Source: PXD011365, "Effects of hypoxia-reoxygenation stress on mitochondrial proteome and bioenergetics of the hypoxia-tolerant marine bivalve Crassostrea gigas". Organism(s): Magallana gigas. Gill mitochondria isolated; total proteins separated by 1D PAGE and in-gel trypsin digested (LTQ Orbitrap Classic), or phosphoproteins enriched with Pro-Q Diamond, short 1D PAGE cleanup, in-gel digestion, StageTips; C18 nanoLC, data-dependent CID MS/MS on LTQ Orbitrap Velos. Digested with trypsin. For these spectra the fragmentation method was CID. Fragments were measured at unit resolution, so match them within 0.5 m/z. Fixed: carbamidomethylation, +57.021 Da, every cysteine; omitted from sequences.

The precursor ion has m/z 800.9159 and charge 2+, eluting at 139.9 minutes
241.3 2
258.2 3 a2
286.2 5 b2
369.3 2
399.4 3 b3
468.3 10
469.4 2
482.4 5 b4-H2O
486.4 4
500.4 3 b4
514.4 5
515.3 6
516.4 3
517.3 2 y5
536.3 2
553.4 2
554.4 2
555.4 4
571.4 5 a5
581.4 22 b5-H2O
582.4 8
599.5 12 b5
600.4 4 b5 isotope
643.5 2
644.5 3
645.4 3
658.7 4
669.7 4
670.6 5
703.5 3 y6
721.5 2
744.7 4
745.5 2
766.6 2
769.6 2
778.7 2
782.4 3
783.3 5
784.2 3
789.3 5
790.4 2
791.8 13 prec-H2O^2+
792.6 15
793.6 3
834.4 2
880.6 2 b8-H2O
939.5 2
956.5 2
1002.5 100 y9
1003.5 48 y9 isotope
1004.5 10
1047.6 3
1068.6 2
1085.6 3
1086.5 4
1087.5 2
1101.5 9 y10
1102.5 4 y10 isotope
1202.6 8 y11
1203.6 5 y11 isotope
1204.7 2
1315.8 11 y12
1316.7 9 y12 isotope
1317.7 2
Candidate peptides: {"WVLTVPAMWSDPAK": "85%", "WVITVPAIWDDSAK": "15%"}
Modifications: none
Elemental formula: C76H113N17O19S
Share of listed intensity explained: 64%
Backbone bonds with an ion: 6 of 13
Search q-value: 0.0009
Measured neutral mass: 1599.817 Da